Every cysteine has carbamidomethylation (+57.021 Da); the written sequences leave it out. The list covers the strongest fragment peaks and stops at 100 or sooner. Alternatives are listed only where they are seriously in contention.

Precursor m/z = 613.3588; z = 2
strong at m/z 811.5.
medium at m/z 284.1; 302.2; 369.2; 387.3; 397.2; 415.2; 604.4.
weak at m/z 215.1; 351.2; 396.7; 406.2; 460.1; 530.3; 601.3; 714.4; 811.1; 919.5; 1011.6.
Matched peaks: 811.5 y8, 397.2 b4-H2O, 415.2 b4, 284.1 b3-H2O, 604.4 precursor-H2O++, 387.3 a4, 302.2 b3, 406.2 y8++, 1011.6 y10, 215.1 b2, 601.3 y6, 530.3 y5
Rank 1: VDSIPIANGVIK, 99%
Modifications: none
Theoretical neutral mass: 1224.7078 Da
Error: -3.9 ppm
Explained intensity: 88%
Backbone bonds with an ion: 5 of 11
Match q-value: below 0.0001
Order not shown by the fragments: V1-D2, P5-I6, N8-K12

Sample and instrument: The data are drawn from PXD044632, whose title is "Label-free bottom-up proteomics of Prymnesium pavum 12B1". Organism: Prymnesium parvum. Conditions of this sample: strain: 12B1; material: lyophilized cell pellet; extract: tryptic peptides (urea/SDS lysate). The protease used was trypsin. Instrument = Orbitrap Fusion; fragmentation = CID. Fragment masses are of low resolution, good to about 0.5 m/z.